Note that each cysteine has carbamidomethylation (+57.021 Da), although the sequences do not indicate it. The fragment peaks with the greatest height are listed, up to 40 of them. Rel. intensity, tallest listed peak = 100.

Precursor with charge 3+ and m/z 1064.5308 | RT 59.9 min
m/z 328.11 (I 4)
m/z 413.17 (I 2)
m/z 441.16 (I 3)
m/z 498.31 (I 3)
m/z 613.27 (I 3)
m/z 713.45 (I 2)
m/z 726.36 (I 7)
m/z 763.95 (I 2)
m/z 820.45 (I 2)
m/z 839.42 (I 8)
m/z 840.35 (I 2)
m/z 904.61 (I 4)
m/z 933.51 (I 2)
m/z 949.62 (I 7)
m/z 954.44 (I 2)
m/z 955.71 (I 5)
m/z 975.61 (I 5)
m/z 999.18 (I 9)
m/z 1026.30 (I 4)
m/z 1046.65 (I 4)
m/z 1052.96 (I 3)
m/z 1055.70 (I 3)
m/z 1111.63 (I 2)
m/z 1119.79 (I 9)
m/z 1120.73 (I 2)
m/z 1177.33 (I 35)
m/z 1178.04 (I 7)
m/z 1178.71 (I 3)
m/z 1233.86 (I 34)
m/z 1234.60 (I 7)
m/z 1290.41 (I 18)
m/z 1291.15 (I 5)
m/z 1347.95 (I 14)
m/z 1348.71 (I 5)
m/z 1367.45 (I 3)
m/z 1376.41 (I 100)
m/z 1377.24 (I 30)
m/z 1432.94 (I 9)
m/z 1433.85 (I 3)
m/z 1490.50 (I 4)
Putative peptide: DPDIGDLLDQLVEEITGSLSGPAKDFYQR, probability 0.99
Modified residues: none; Formula: C140H219N35O50; Monoisotopic mass: 3190.5670 Da; Mass error: +1.1 ppm; Explained intensity: 72%; Cleavages seen: 13 of 28; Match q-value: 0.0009
Annotated peaks: 713.45 [y13++], 763.95 [y14++], 820.45 [y15++], 999.18 [y18++], 1055.70 [y19++], 1119.79 [y20++], 1177.33 [y21++], 1233.86 [y22++], 1347.95 [y24++], 1376.41 [y25++], 1432.94 [y26++], 1490.50 [y27++], 1026.30 [y28+++], 328.11 [b3], 441.16 [b4], 498.31 [b5], 726.36 [b7], 954.44 [b9], 1046.65 [y19-H2O++], 413.17 [a4], 1290.41 [y23++ or b25++]

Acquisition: Recorded for this sample: run type: standard; material: synthetic tryptic peptide pool. How were the spectra acquired? On Orbitrap Fusion ETD, using CID. Fragments were measured at unit resolution, so match them within 0.5 m/z. The sample consists of synthetic peptides.